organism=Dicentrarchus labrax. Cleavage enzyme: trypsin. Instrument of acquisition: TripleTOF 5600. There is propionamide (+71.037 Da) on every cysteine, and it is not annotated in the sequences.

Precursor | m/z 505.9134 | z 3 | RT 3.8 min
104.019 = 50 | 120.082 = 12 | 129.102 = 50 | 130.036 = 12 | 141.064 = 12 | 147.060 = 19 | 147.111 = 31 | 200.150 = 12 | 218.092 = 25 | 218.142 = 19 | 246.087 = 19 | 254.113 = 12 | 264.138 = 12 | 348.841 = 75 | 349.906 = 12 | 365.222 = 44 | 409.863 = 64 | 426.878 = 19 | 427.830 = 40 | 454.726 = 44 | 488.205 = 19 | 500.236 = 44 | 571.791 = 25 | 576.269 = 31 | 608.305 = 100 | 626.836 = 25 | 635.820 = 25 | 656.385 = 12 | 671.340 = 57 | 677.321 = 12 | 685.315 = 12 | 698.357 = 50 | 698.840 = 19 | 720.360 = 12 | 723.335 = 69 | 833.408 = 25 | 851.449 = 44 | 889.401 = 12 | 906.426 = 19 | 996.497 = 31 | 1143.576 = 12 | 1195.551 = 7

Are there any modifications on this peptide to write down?
None.

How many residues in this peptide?
Its length is 13 residues.

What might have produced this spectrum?
CAQYKKDGADFAK [secure, 99%]

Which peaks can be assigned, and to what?
608.305 y6 | 723.335 y7 | 671.340 y12++ | 129.102 y1-H2O | 365.222 y3 | 454.726 b7++ | 500.236 p-NH3+++ | 147.111 y1 | 576.269 b10++ | 218.092 a2 | 571.791 y10++ | 635.820 y11++ | 833.408 y8-H2O | 147.060 a1 | 246.087 b2 | 120.082 immonium F | 685.315 b12++

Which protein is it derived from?
Fructose-bisphosphate aldolase (A0A8C4F577), residues 170 to 182; number of other genes with the same peptide: 9.

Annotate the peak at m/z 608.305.
The peak at m/z 608.305 belongs to y6, i.e. the last 6 residues (GADFAK), charge 1+.

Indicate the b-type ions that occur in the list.
b2, b7, b10 and b12.